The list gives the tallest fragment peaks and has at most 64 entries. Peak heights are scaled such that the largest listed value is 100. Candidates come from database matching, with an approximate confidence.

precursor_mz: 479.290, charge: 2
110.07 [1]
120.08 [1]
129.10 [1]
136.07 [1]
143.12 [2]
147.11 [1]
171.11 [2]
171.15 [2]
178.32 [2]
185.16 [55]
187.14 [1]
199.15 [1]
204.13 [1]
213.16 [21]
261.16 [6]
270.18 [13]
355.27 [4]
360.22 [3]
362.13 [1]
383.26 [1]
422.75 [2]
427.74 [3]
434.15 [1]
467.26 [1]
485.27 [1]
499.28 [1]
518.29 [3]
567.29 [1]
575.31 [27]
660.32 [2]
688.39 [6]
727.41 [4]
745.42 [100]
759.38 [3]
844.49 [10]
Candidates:
* LVGLGGTVGGK | very high
Chemical formula: C42H76N12O13 | Bonds covered: 9 of 10 | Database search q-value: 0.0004 | Measured neutral mass: 956.565 Da
Matched peaks:
* 129.10 = y1-H2O
* 143.12 = int(GL-CO)
* 147.11 = y1
* 171.11 = int(GL)
* 185.16 = a2
* 204.13 = y2
* 213.16 = b2
* 261.16 = y3
* 270.18 = b3
* 355.27 = a4
* 360.22 = y4
* 383.26 = b4
* 422.75 = y10²⁺
* 518.29 = y6
* 575.31 = y7
* 688.39 = y8
* 727.41 = y9-H2O
* 745.42 = y9
* 844.49 = y10

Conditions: The study's record names Yarrowia lipolytica and Rhodotorula toruloides. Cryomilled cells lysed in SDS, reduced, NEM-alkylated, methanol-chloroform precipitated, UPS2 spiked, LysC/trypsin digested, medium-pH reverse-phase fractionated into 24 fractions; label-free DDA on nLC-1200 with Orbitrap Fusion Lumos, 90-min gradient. Protease used: trypsin. Dissociation method: HCD.